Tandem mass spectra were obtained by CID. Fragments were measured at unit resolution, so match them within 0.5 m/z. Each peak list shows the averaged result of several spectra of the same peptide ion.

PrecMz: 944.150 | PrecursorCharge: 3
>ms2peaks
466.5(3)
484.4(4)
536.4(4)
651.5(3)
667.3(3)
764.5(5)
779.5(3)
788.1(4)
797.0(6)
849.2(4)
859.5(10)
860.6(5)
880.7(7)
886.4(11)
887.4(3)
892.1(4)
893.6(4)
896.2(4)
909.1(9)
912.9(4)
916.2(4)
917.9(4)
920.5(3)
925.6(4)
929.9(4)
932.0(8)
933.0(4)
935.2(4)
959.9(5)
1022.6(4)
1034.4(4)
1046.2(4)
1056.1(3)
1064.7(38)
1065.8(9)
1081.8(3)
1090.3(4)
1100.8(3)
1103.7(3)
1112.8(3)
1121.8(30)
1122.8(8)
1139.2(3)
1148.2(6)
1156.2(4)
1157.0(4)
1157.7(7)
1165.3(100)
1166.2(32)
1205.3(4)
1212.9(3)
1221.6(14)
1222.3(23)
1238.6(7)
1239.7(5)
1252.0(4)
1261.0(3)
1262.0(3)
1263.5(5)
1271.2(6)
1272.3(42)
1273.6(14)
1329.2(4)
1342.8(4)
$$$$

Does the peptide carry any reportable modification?
No modification to report.

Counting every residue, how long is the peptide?
25 amino acid residues.

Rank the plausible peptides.
SSITLSNPLSIHDNLSEEELDLLYK 99%

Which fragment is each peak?
1165.3 y20^2; 1272.3 y22^2; 1064.7 y18^2; 1121.8 y19^2; 1221.6 y21^2 or y10-NH3; 886.4 y23^3; 859.5 y14^2; 1238.6 y10; 1148.2 b21^2; 797.0 b15^2; 764.5 y6; 1239.7 y10 isotope; 1022.6 y8; 536.4 y4; 916.2 y15^2; 1342.8 b24^2; 893.6 y7; 651.5 y5

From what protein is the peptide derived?
Nuclear cap-binding protein subunit 1 (cbc1, O14253), residues 216 to 240.